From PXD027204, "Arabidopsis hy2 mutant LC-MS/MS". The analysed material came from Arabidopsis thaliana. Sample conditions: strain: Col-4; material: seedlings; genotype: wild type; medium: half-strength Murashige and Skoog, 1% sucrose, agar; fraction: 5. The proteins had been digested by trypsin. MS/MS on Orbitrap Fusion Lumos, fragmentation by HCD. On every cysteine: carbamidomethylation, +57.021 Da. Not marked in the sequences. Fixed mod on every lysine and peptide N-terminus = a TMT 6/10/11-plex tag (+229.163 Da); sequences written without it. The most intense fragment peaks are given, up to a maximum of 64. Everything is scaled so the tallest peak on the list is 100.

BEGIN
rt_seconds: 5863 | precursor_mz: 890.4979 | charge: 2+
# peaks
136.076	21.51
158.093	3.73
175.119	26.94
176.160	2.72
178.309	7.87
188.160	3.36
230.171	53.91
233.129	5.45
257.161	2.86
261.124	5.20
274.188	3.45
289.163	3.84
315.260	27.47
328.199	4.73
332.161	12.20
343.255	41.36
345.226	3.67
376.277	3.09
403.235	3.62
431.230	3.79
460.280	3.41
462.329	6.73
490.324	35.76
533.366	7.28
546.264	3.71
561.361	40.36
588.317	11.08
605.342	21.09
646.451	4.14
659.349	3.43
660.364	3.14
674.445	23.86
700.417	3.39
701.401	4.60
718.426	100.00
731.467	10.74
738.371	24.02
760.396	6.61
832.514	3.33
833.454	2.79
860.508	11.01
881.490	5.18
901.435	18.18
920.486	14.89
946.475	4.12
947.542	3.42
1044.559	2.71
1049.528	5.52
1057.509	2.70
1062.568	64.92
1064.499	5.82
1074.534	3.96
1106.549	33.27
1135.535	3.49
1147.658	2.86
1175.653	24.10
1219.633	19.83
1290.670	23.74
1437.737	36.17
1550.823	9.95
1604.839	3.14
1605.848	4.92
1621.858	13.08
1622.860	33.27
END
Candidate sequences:
1. LFALGESDLPYAVR, 99%
Elemental formula: C80[13C]4H131N18[15N]O23; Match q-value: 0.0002; Order not fixed by the main ion series: P10-Y11
Fragment matches:
136.076: immonium Y
158.093: y1-NH3
175.119: y1
230.171: cleaved tag
233.129: int. PY-CO
257.161: y2-NH3
261.124: int. PY
274.188: y2
315.260: a1
328.199: y3-NH3
332.161: int. PYA
343.255: b1
345.226: y3
431.230: int. PYAV
462.329: a2
490.324: b2
533.366: a3
561.361: b3
588.317: y5-NH3
605.342: y5
646.451: a4
674.445: b4
701.401: y6-NH3
718.426: y6
731.467: b5
832.514: a6
833.454: y7
860.508: b6
881.490: parent-H2O++
920.486: y8
947.542: b7
1044.559: b8-H2O
1049.528: y9
1062.568: b8
1106.549: y10
1147.658: a9
1175.653: b9
1219.633: y11
1290.670: y12
1437.737: y13